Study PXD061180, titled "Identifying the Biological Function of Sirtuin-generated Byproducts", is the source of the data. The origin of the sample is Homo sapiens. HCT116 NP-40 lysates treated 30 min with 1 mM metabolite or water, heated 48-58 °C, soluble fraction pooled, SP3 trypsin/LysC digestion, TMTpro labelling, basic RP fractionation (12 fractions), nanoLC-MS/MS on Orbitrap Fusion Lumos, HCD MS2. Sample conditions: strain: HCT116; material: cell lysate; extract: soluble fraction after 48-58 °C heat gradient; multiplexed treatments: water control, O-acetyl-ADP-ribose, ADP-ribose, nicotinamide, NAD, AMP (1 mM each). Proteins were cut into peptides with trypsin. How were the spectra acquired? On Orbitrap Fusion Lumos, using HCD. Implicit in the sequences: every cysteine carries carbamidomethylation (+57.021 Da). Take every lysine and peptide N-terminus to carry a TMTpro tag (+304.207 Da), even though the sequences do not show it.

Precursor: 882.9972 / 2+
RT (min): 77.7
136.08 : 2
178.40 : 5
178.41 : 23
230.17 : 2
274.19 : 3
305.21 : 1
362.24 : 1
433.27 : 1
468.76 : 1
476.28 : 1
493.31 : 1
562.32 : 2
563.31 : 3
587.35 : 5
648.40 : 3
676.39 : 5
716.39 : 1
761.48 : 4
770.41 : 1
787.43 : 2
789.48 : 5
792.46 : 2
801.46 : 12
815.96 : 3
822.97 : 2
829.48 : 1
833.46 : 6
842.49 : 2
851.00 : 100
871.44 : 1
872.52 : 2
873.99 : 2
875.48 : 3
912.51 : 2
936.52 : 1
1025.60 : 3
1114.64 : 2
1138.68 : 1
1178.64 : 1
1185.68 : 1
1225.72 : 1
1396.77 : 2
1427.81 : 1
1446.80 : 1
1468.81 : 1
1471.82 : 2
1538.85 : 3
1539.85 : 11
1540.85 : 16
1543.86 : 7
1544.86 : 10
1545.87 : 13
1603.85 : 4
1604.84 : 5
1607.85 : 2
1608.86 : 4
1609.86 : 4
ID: GNSIIM(ox)LEALERV [0.90]
Modified residues: oxidation on M6; Elemental formula: C70[13C]7H134N18[15N]2O24S; Calculated mass: 1763.9776 Da; Intensity explained: 49%; Precursor neutral mass: 1763.980 Da; Residues whose order the peaks leave open: A9-E11, R12-V13
Interpreted peaks:
ion	m/z
p-CH4SO++	851.00
y5	587.35
b5	789.48
b4	676.39
a5	761.48
y2	274.19
b3	563.31
y9-CH4SO	1025.60
a4	648.40
b8-CH4SO	1114.64
y8-CH4SO	912.51
p-H2O++	873.99
b6-CH4SO	872.52
y7	829.48
b1	362.24
y11-CH4SO	1225.72
b6	936.52
b2	476.28
y6	716.39
intact tag	305.21
y10-CH4SO	1138.68
b11-CH4SO	1427.81
b8	1178.64
b9-CH4SO	1185.68